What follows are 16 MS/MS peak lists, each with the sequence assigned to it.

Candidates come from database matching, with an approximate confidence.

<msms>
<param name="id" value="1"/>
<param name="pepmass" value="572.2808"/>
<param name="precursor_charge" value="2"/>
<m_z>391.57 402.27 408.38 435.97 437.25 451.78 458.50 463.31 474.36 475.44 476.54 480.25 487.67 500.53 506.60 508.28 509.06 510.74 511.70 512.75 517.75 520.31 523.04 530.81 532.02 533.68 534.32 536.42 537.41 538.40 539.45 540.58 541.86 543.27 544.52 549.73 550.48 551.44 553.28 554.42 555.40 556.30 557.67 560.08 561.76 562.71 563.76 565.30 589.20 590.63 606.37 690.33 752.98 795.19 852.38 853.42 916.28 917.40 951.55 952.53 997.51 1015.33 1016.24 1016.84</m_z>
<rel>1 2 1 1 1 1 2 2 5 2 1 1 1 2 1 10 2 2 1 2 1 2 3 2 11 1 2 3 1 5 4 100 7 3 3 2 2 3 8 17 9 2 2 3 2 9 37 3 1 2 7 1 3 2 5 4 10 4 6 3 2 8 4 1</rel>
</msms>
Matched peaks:
y5 606.37
y7 +YM[Oxidation] 916.28
y8 +V 1015.33
y8^2+ 508.28
b4 538.40
y7 isotope 917.40
y8 isotope 1016.24
Top hit: KVYM[Oxidation]PM[Oxidation]TNK
Conf.: confident
Elemental formula: C49H82N12O15S2

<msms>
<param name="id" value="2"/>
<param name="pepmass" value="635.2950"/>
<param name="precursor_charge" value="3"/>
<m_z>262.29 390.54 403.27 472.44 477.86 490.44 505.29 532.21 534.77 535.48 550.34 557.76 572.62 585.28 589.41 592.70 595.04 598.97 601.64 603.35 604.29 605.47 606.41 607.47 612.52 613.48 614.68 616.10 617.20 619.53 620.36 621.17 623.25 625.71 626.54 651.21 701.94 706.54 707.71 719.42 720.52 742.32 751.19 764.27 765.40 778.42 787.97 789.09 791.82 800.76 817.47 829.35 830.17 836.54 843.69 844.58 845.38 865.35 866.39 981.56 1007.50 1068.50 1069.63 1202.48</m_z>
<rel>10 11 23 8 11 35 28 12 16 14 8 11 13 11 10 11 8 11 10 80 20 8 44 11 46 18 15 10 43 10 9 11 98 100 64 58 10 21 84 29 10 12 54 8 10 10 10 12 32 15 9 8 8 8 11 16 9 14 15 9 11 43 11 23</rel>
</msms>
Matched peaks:
y3 +VER 403.27
y4 +S 490.44
y5 +L 603.35
y7 +DV 817.47
b11 1202.48
b11^2+ 601.64
b12^2+ +V 651.21
b13^2+ +L 707.71
b14^2+ +S 751.19
b16^2+ +VE 865.35
y5-H2O 585.28
b9-H2O^2+ 477.86
b10-H2O^2+ 535.48
b15-H2O^2+ 791.82
b14-H2O^2+ or a7 742.32
y5 isotope 604.29
Top hit: M[Oxidation]PAFGSYTTDDVLSVER
Conf.: fairly confident
Elemental formula: C82H126N20O30S

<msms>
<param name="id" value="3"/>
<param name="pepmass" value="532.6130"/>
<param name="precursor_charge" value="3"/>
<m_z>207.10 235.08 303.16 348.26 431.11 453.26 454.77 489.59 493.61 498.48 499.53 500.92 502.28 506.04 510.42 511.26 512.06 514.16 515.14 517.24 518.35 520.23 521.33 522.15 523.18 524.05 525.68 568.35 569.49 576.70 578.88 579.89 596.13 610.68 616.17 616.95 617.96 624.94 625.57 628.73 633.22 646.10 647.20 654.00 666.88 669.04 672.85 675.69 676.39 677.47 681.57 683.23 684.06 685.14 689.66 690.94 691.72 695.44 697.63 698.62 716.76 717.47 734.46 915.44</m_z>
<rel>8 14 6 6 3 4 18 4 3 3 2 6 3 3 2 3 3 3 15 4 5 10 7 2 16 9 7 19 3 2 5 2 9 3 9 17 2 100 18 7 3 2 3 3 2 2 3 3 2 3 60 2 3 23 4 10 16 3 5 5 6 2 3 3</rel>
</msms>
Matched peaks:
y3 +FMR 453.26
y4 +D 568.35
y8^2+ 520.23
y10^2+ +PI 624.94
y11^3+ +L 454.77
b2 +YA 235.08
b3 +L 348.26
b8 915.44
b9^2+ +I 515.14
y10-H2O^2+ 616.17
y11^2+ or y5 681.57
y4 isotope 569.49
Top hit: YALPIKDNIDFMR
Conf.: confident
Elemental formula: C73H114N18O20S

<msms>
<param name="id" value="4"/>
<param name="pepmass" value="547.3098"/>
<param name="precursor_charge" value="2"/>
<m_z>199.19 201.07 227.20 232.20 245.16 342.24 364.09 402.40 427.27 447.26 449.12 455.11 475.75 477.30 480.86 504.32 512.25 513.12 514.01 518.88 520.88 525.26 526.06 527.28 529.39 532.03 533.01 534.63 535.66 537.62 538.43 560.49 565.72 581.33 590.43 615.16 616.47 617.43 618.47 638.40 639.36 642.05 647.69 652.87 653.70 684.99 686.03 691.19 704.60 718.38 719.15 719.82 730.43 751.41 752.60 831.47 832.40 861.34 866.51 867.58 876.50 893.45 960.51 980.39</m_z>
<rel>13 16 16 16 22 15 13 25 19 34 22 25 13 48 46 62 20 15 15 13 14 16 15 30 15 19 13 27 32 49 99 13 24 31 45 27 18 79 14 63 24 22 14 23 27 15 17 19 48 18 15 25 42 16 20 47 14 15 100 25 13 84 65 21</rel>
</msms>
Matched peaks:
y4 504.32
y5 +L 617.43
y6 +L 730.43
y7 +Y 893.45
y7^2+ 447.26
y8 +S 980.39
b2 +IS 201.07
b3 +Y 364.09
b4 +L 477.30
b5 +L 590.43
b6 +K 718.38
b7 +I 831.47
b8 +E 960.51
b8^2+ 480.86
y2-H2O 245.16
y7-NH3 876.50
precursor-H2O^2+ 538.43
y5 isotope 618.47
b7 isotope 832.40
Top hit: ISYLLKIED
Conf.: confident
Elemental formula: C51H84N10O16

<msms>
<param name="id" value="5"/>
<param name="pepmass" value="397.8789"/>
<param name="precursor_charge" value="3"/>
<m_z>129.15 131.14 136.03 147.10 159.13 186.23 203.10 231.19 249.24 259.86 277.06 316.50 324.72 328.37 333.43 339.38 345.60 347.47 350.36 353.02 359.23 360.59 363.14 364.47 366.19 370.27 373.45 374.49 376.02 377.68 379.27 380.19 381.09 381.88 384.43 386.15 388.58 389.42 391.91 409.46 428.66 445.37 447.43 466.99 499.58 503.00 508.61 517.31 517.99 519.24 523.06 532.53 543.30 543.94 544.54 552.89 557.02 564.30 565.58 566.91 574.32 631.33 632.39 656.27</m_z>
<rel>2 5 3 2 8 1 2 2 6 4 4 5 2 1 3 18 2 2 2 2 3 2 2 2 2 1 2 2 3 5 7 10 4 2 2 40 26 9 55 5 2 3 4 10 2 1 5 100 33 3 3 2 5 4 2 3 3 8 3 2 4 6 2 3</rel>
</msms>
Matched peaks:
y4 447.43
y6 +IA 631.33
y9^2+ +DGE 466.99
y10^2+ +T 517.31
y11^2+ +A 552.89
b2 +SA 159.13
y10-H2O^3+ 339.38
precursor-H2O^3+ 391.91
y6 isotope 632.39
Top hit: SATDGEIATAKK
Conf.: confident
Elemental formula: C49H86N14O20

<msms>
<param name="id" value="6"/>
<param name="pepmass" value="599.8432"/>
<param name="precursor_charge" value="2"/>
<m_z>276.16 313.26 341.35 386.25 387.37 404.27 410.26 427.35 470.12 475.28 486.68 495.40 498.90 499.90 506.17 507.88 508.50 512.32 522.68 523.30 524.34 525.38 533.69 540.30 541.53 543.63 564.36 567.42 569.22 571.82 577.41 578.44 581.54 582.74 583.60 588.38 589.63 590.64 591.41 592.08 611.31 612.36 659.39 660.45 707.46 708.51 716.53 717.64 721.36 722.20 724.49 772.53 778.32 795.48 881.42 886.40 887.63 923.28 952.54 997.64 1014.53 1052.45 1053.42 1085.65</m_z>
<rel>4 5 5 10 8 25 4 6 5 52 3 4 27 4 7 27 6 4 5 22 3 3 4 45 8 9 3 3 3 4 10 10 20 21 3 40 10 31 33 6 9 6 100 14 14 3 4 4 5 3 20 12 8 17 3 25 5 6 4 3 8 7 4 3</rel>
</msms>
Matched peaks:
y2 +EK 276.16
y3 +Q 404.27
y4 +A 475.28
y5 +L 588.38
y6 +A 659.39
y7 +I 772.53
y8 +N 886.40
y9 +Q 1014.53
y9^2+ 507.88
y10 +A 1085.65
y10^2+ 543.63
b3 +IAQ 313.26
b4 +N 427.35
b5 +I 540.30
b6 +A 611.31
b7 +L 724.49
b8 +A 795.48
b10 +QE 1052.45
y3-H2O 386.25
y9-NH3 997.64
y9-H2O^2+ 498.90
b4-NH3 410.26
b5-NH3 523.30
b7-NH3 707.46
a5 512.32
precursor-H2O^2+ 590.64
b5-NH3 isotope 524.34
y6 isotope 660.45
b7-NH3 isotope 708.51
b10 isotope 1053.42
Top hit: IAQNIALAQEK
Conf.: confident
Elemental formula: C52H91N15O17

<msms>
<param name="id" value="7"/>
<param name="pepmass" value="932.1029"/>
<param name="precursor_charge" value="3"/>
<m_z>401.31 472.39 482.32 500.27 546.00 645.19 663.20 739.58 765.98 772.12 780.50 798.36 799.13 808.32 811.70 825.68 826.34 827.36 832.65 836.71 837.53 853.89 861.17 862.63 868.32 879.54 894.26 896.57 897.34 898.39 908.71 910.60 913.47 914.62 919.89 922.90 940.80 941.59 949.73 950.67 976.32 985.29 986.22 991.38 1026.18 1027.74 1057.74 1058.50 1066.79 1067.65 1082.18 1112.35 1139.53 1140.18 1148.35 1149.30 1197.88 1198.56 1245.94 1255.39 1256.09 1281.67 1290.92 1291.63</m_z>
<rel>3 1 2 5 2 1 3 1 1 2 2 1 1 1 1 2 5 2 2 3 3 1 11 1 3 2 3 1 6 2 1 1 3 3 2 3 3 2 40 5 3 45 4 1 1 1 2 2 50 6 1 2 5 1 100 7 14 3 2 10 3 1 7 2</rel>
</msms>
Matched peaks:
y17^2+ 949.73
y18^2+ +A 985.29
y19^2+ +Y 1066.79
y20^2+ +Y 1148.35
y21^2+ +V 1197.88
y22^2+ +D 1255.39
y23^3+ +A 861.17
b5 500.27
b6 +Y 663.20
b7 +Y 826.34
b8 +A 897.34
b7 isotope 827.36
b8 isotope 898.39
Top hit: DVADVYYAPEEANHMVNHYTGIASK
Conf.: fairly confident
Elemental formula: C123H180N32O41S

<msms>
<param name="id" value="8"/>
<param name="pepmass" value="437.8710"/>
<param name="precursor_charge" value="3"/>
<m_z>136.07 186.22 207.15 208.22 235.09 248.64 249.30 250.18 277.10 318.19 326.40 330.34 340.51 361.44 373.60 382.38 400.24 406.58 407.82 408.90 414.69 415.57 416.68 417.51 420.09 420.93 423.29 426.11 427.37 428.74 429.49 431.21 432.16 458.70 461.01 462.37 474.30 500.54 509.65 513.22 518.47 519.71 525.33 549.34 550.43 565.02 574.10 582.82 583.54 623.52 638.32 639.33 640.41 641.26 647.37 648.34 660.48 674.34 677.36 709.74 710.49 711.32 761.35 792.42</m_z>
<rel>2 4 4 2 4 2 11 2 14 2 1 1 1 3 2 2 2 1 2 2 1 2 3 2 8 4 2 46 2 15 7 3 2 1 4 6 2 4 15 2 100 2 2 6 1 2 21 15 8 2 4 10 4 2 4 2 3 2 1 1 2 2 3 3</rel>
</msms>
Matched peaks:
y2 +WR 361.44
y3 +T 462.37
y4 +S 549.34
y6 +DQ 792.42
y7^2+ +K 461.01
y8^2+ +D 518.47
y9^2+ +E 582.82
b2 +FE 277.10
b5^2+ +DKD 318.19
b6^2+ +Q 382.38
b7^2+ +S 426.11
y9-H2O^2+ 574.10
a2 249.30
y8-H2O^2+ or y8-NH3^2+ 509.65
y4 isotope 550.43
Top hit: FEDKDQSTWR
Conf.: confident
Elemental formula: C57H82N16O20

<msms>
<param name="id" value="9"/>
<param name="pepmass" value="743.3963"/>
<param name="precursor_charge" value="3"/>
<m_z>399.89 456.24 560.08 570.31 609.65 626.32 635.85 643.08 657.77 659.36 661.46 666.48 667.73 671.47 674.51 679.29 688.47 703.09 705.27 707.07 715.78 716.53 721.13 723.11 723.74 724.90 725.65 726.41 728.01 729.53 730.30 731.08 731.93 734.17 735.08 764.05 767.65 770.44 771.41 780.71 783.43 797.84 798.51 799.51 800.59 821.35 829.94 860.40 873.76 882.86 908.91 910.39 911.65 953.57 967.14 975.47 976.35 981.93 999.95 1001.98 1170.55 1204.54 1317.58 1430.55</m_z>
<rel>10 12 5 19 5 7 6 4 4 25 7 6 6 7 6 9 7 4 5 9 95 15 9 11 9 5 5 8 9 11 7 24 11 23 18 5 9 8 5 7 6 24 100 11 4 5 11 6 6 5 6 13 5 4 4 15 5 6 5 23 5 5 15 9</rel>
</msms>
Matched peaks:
y7 798.51
y7^2+ 399.89
y8 +L 911.65
b7 671.47
b8 +V 770.44
b12 1204.54
b13 +I 1317.58
b13^2+ 659.36
b14^2+ +L 715.78
y13-H2O^2+ 721.13
b14-H2O^2+ 707.07
y5 or b6 570.31
y15^2+ or b16^2+ 829.94
b8 isotope 771.41
y7 isotope 799.51
Top hit: NEIVGGTVSPSYILPMPGLQR
Conf.: fairly confident
Elemental formula: C99H162N26O30S

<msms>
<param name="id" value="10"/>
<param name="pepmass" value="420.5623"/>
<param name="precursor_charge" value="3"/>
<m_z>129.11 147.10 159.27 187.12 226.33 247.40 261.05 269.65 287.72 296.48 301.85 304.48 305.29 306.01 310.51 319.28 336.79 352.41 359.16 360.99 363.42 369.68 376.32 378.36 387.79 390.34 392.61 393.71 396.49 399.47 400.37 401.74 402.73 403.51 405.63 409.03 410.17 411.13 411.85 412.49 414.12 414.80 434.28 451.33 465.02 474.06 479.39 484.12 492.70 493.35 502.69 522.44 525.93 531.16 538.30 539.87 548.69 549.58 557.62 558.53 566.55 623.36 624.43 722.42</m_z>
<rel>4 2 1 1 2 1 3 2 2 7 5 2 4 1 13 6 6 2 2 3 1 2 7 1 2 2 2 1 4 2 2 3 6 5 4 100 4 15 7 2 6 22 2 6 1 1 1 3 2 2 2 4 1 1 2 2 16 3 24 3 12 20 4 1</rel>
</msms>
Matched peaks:
y1 +K 147.10
y4 +VFE 522.44
y5 +T 623.36
y10^2+ 566.55
b4 451.33
b6^2+ +SV 319.28
b4-NH3 434.28
b8-NH3^2+ 411.13
b6-H2O^2+ or y8-H2O^3+ 310.51
b10-H2O^2+ or b10-NH3^2+ 548.69
b10^2+ or y10-H2O^2+ 557.62
precursor-H2O^3+ 414.80
y5 isotope 624.43
Top hit: KQGHSVTVFEK
Conf.: confident
Elemental formula: C56H90N16O17

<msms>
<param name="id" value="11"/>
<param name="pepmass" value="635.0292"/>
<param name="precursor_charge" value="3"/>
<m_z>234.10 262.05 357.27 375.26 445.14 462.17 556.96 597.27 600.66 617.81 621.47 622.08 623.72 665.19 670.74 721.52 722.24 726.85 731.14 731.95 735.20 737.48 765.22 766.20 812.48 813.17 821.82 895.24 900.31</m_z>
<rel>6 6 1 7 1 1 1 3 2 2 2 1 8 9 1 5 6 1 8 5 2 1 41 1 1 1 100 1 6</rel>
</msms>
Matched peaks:
y11^2+ 621.47
y12^2+ +S 665.19
y13^2+ +L 721.52
y14^2+ +S 765.22
y15^2+ +L 821.82
y16^3+ +F 597.27
b2 +NF 262.05
b3 +L 375.26
a2 234.10
Top hit: NFLSLSEVQVLGPFKPK
Conf.: fairly confident
Elemental formula: C90H143N21O24

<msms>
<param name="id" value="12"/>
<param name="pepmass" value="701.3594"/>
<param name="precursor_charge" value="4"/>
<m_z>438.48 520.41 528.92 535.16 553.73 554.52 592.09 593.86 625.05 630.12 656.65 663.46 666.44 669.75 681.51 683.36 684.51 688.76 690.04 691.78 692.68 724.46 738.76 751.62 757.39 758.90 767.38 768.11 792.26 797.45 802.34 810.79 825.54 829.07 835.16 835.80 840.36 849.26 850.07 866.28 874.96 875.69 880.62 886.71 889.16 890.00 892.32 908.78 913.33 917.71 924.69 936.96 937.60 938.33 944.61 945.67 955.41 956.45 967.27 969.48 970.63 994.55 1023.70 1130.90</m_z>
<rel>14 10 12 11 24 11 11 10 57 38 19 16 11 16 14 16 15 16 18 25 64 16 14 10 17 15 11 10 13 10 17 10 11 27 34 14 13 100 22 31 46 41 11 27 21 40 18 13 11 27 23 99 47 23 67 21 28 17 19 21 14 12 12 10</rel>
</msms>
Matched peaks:
y5 666.44
y6 +M 797.45
y8 +GT 955.41
y15^2+ 849.26
y16^2+ +H 917.71
y17^2+ +V 967.27
y18^2+ +I 1023.70
y22^3+ 835.16
b6 757.39
b8 +IV 969.48
b9^2+ +H 553.73
b13^2+ 767.38
b14^2+ +S 810.79
b15^2+ +Q 874.96
b16^2+ +V 924.69
y8 isotope 956.45
b8 isotope 970.63
Top hit: HYEITLIVHPDQSSQVGTMLDKYK
Conf.: confident
Elemental formula: C125H196N32O39S

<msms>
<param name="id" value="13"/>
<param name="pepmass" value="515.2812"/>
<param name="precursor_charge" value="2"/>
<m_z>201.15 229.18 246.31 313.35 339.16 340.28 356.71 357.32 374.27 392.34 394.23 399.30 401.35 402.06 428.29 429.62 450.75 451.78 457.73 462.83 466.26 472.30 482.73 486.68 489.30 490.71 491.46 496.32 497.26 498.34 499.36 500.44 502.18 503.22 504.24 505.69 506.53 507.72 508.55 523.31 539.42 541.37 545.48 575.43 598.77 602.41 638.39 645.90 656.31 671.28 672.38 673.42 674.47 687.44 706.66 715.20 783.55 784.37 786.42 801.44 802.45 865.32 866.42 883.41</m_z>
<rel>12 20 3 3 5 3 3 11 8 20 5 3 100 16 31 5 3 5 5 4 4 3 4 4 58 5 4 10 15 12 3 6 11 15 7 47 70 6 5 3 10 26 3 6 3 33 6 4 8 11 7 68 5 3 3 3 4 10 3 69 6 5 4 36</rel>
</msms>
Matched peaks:
y2 +VK 246.31
y3 +Q 374.27
y4 +D 489.30
y5 +I 602.41
y6 +A 673.42
y7 +Q 801.44
y7^2+ 401.35
b2 +DL 229.18
b4 +QA 428.29
b5 +I 541.37
b6 +D 656.31
b7 +Q 784.37
b8 +V 883.41
y4-NH3 472.30
y7-H2O 783.55
y7-H2O^2+ 392.34
b3-H2O 339.16
b5-H2O 523.31
b6-H2O 638.39
a2 201.15
b3 or y3-NH3 357.32
precursor-H2O^2+ 506.53
y6 isotope 674.47
y7 isotope 802.45
Top hit: DLQAIDQVK
Conf.: confident
Elemental formula: C44H76N12O16

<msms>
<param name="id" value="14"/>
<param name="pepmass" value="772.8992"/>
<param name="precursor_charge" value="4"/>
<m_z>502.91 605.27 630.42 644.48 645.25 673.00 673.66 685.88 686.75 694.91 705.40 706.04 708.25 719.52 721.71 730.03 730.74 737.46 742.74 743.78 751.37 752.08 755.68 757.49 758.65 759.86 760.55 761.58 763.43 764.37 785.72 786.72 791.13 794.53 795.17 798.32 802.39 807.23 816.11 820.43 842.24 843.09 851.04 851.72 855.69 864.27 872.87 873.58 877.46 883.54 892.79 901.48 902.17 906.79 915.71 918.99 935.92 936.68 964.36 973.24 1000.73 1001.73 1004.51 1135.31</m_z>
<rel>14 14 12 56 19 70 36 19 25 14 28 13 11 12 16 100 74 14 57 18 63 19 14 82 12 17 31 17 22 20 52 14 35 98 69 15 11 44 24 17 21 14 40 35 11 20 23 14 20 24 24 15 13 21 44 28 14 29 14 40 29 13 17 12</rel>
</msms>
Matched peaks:
y6 673.66
y9 +PSF 1004.51
y11^2+ +PW 644.48
y13^2+ +NG 730.03
y14^2+ +E 794.53
y15^2+ +L 851.04
y16^2+ +E 915.71
y17^2+ +D 973.24
y21^3+ 791.13
b5 605.27
b11^2+ 630.42
b12^2+ +E 694.91
b13^2+ +L 751.37
b14^2+ +E 816.11
b15^2+ +N 872.87
b16^2+ +G 901.48
b7-H2O or y7-H2O 802.39
y7 or b7 820.43
y20^2+ or b20^2+ 1135.31
Top hit: AKELYNTPNLDELENGPWPSFVTGLKR
Conf.: confident
Elemental formula: C140H214N36O43

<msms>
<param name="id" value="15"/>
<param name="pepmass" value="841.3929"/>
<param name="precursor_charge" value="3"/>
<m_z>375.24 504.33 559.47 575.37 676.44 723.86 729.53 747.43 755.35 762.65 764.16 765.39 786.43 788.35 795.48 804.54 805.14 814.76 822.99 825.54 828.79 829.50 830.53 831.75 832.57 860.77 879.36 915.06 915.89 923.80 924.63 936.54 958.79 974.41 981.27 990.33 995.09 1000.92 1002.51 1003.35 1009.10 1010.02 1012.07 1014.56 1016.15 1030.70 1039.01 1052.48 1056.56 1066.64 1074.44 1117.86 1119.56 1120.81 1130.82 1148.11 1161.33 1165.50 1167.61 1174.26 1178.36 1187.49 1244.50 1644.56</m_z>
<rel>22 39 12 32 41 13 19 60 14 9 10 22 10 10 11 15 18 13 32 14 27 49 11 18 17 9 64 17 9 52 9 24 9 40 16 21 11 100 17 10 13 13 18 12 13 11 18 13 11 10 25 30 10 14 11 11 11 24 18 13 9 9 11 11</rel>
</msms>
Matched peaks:
y3 +SIR 375.24
y4 +E 504.33
y5 +A 575.37
y6 +T 676.44
y7 +A 747.43
y19^2+ 1012.07
b12 1244.50
b14^2+ +AM 723.86
b15^2+ +E 788.35
b16^2+ +S 831.75
b18^2+ +IA 923.80
b19^2+ +T 974.41
b21^2+ +AE 1074.44
b22^2+ +S 1117.86
y22-H2O^2+ 1167.61
b8-NH3 755.35
b16-H2O^2+ 822.99
b17-H2O^2+ 879.36
b18-H2O^2+ 915.06
b20-H2O^2+ 1000.92
Top hit: VADDVSNADVEEAMESIATAESIR
Conf.: fairly confident
Elemental formula: C102H168N28O44S

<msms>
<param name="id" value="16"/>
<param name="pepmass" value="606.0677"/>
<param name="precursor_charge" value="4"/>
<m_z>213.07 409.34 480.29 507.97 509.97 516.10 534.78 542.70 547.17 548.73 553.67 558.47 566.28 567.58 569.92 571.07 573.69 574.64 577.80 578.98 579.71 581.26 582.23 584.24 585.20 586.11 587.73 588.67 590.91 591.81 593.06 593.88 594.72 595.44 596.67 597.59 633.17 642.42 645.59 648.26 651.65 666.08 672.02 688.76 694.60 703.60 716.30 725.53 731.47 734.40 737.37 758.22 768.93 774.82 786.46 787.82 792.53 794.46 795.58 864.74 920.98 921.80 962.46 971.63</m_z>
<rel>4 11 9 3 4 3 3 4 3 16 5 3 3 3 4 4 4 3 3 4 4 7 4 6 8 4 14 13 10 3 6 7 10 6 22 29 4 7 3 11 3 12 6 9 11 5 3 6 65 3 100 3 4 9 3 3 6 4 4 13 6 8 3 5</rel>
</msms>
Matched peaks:
y3 +YAR 409.34
y4 +A 480.29
y5 +T 581.26
y18^3+ 737.37
y19^3+ +I 774.82
b2 +VI 213.07
b5 +QED 585.20
b14^2+ 864.74
b15^2+ +L 920.98
b16^2+ +T 971.63
b16^3+ 648.26
y6 or y17^3+ 694.60
y18-H2O^3+ or y18-NH3^3+ 731.47
Top hit: VIQEDRYTTIHIEELTAYAR
Conf.: fairly confident
Elemental formula: C107H169N29O35

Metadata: The study covers Bathymodiolus thermophilus and Bathymodiolus azoricus. Enzyme used for proteolysis: trypsin. Fragments were measured at unit resolution, so match them within 0.5 m/z.